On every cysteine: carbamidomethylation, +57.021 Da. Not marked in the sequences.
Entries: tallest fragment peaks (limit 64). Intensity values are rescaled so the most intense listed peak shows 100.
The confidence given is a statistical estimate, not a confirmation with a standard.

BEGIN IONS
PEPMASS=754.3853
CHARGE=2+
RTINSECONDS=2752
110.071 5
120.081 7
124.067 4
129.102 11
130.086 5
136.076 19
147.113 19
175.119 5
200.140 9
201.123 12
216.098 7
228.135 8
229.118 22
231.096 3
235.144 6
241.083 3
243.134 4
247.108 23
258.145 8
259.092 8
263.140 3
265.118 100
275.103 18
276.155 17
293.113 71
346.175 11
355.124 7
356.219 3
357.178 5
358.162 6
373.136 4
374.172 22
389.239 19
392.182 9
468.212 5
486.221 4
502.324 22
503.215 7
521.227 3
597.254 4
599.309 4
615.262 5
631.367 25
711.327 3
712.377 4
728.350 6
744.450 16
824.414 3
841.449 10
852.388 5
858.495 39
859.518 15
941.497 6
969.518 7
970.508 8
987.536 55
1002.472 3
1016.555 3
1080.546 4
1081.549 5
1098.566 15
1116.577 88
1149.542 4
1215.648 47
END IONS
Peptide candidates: {"EYVEENLELLEK": 0.90}
Modifications: none
Calculated monoisotopic mass: 1506.7454 Da
Mass error: +7.1 ppm
Intensity explained: 83%
Bond coverage: 10 of 11
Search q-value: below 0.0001
Marked peaks: y_1-H2O 129.10 | y_1-NH3 130.09 | immonium Y 136.08 | y_1 147.11 | int(NL-CO) 200.14 | int(VE-CO) 201.12 | int(NL) 228.14 | int(VE) 229.12 | int(EE-CO) 231.10 | int(YV-CO) 235.14 | int(EE-H2O) 241.08 | int(LE) 243.13 | y_2-H2O 258.15 | int(EE) 259.09 | int(YV) 263.14 | a_2 265.12 | b_2-H2O 275.10 | y_2 276.16 | b_2 293.11 | int(EEN-H2O) 355.12 | int(LEL) 356.22 | int(ENL) 357.18 | int(VEE) 358.16 | int(EEN) 373.14 | b_3-H2O 374.17 | y_3 389.24 | b_3 392.18 | int(EENL) 486.22 | y_4 502.32 | b_4-H2O 503.22 | b_4 521.23 | y_5 631.37 | y_6 744.45 | y_7 858.50 | y_8-H2O 969.52 | y_8-NH3 970.51 | y_8 987.54 | y_9-H2O 1098.57 | y_9 1116.58 | y_10 1215.65

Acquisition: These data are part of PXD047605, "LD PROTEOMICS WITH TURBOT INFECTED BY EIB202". Source species: Scophthalmus maximus. Conditions of this sample: material: liver lipid droplets; time: 48 hours post-injection; treatment: PBS injection (control). The protein sample was treated with trypsin for digestion. The measurements used Q Exactive HF as the mass spectrometer and HCD for fragmentation.